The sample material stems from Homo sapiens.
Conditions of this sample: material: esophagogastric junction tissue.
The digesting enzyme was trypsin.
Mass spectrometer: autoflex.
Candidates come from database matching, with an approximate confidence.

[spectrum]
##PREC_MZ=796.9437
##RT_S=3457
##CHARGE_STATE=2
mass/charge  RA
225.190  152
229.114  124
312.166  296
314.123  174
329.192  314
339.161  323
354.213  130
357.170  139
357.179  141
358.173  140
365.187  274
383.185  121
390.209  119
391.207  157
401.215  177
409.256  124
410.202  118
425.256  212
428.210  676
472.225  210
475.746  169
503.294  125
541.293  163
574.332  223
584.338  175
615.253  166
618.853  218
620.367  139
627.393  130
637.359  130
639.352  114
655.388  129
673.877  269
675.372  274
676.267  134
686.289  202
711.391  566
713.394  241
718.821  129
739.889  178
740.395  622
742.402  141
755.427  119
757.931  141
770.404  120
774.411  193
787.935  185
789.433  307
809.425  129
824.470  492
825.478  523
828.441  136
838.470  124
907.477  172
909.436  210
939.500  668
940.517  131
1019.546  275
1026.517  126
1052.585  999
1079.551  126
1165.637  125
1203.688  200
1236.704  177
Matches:
* LN(deam)QALLDLHALGSAR	80%
* LNQ(deam)ALLDLHALGSAR	20%
Species: Homo sapiens
Measured neutral mass: 1591.873 Da
Fragment assignments (top candidate):
* 390.209 = y4
* 503.294 = y5
* 574.332 = y6
* 711.391 = y7
* 824.470 = y8
* 939.500 = y9
* 1052.585 = y10
* 1236.704 = y12
* 618.853 = y12²⁺
* 740.395 = y14²⁺
* 229.114 = b2
* 357.179 = b3
* 428.210 = b4
* 541.293 = b5
* 1019.546 = b9
* 1203.688 = b11
* 673.877 = y13-H2O²⁺
* 339.161 = b3-H2O
* 410.202 = b4-H2O
* 637.359 = b6-NH3
* 787.935 = precursor-H2O²⁺
* 825.478 = y8+i